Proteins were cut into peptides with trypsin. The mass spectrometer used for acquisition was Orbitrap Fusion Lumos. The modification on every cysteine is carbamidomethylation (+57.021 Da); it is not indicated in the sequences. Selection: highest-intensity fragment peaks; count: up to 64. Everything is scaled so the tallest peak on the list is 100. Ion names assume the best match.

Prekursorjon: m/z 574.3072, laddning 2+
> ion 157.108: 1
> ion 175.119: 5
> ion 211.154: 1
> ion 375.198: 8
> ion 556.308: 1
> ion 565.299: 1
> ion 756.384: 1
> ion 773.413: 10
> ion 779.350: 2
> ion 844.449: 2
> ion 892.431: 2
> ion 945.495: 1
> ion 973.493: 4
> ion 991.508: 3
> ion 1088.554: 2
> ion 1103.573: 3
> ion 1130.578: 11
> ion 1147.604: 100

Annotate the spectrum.
157.108	y(1)-H2O
175.119	y(1)
375.198	y(3)
565.299	p-H2O++
756.384	b(7)-NH3
773.413	b(7)
779.350	y(7)
844.449	b(8)
892.431	y(8)
945.495	a(9)
973.493	b(9)
991.508	y(9)
1147.604	p

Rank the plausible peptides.
RVISTTDAER
Reliability: almost certain